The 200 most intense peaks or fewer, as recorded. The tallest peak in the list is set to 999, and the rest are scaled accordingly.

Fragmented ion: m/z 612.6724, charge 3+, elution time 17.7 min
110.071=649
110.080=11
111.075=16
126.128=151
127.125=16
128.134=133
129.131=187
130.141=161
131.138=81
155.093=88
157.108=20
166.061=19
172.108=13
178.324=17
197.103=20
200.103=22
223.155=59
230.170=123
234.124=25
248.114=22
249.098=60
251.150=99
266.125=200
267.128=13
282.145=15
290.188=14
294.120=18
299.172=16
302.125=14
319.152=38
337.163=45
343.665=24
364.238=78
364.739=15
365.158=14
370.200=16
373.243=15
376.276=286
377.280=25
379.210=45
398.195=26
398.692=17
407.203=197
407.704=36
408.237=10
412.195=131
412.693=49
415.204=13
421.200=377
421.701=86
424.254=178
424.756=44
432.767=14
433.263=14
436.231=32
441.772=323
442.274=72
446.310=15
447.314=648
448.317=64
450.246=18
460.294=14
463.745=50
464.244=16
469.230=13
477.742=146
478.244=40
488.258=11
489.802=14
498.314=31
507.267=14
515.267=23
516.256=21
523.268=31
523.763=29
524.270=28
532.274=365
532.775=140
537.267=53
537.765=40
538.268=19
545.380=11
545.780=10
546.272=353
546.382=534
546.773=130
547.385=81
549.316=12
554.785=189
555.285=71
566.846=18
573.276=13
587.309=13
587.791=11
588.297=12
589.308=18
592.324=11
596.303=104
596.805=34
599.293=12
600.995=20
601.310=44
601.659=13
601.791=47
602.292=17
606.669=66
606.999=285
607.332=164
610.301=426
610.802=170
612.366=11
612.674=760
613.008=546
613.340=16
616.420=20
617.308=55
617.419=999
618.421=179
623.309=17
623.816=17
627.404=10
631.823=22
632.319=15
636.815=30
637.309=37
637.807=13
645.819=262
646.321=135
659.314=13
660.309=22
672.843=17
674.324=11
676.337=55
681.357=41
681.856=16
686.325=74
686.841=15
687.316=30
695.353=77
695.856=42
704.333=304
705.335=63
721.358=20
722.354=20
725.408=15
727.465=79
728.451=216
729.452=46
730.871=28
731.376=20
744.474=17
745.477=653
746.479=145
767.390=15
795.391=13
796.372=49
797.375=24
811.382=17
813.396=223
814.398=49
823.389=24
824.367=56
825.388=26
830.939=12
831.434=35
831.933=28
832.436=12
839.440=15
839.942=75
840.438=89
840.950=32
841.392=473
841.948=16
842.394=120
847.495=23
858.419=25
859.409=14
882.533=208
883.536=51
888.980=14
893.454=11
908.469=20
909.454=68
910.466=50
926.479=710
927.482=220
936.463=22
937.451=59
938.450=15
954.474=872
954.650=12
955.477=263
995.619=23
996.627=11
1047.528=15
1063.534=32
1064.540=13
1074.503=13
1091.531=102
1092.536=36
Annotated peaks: 376.276 y1; 447.314 y2; 546.382 y3; 617.419 y4; 745.477 y5; 373.243 y5²⁺; 882.533 y6; 441.772 y6²⁺; 995.619 y7; 498.314 y7²⁺; 566.846 y8²⁺; 415.204 b4; 516.256 b5; 704.333 b7; 841.392 b8; 421.200 b8²⁺; 954.474 b9; 477.742 b9²⁺; 1091.531 b10; 546.272 b10²⁺; 610.301 b11²⁺; 645.819 b12²⁺; 695.353 b13²⁺; 730.871 b14²⁺; 728.451 y5-NH3; 433.263 y6-NH3²⁺; 489.802 y7-NH3²⁺; 197.103 b2-NH3; 599.293 b6-H2O; 686.325 b7-H2O; 343.665 b7-H2O²⁺; 823.389 b8-H2O; 824.367 b8-NH3; 412.195 b8-H2O²⁺; 936.463 b9-H2O; 937.451 b9-NH3; 469.230 b9-NH3²⁺; 1074.503 b10-NH3; 537.267 b10-H2O²⁺; 601.791 b11-NH3²⁺; 636.815 b12-H2O²⁺; 637.309 b12-NH3²⁺; 686.841 b13-NH3²⁺; 722.354 b14-NH3²⁺; 488.258 a5; 676.337 a7; 813.396 a8; 926.479 a9; 1063.534 a10; 606.669 precursor-H2O³⁺; 606.999 precursor-NH3³⁺; 612.674 precursor³⁺; 172.108 internal-QA-CO; 200.103 internal-QA; 223.155 internal-HL-CO; 251.150 internal-HL; 266.125 internal-HQ; 299.172 internal-QAV; 337.163 internal-HQA; 379.210 internal-LHQ; 436.231 internal-HQAV; 450.246 internal-LHQA; 110.071 imm. H; 230.170 whole tag; 126.128 tag reporter; 127.125 tag reporter; 128.134 tag reporter; 129.131 tag reporter; 130.141 tag reporter; 131.138 tag reporter; 111.075 imm. H+i; 267.128 internal-HQ+i; 377.280 y1+i; 412.693 b8-H2O²⁺+i; 421.701 b8²⁺+i; 442.274 y6²⁺+i; 448.317 y2+i; 478.244 b9²⁺+i; 537.765 b10-H2O²⁺+i; 538.268 b10-H2O²⁺+2i; 546.773 b10²⁺+i; 547.385 y3+i; 602.292 b11-NH3²⁺+i; 607.332 precursor-NH3³⁺+i; 610.802 b11²⁺+i; 613.008 precursor³⁺+i; 613.340 precursor³⁺+2i; 618.421 y4+i; 637.807 b12-NH3²⁺+i; 646.321 b12²⁺+i; 695.856 b13²⁺+i; 705.335 b7+i; 729.452 y5-NH3+i; 731.376 b14²⁺+i; 746.479 y5+i; 814.398 a8+i; 842.394 b8+i; 883.536 y6+i; 927.482 a9+i; 938.450 b9-NH3+i; 955.477 b9+i; 996.627 y7+i; 1064.540 a10+i; 1092.536 b10+i
Call: RGSNTTSHLHQAVAK[+229.1629] (confidence 99%)
Chemical formula: C74[13C]4H131N26[15N]O24; Mass error: -0.6 ppm; Bonds covered: 10 of 14; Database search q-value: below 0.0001; Protein's organism: Homo sapiens; Neutral mass: 1834.995 Da; Residues whose order the peaks leave open: R1-N4, T6-S7

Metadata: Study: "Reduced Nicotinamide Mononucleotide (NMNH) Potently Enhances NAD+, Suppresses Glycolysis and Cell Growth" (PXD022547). Sample origin: Homo sapiens. Cleavage enzyme: trypsin. Mass spectrometer Orbitrap Fusion Lumos, fragmentation HCD.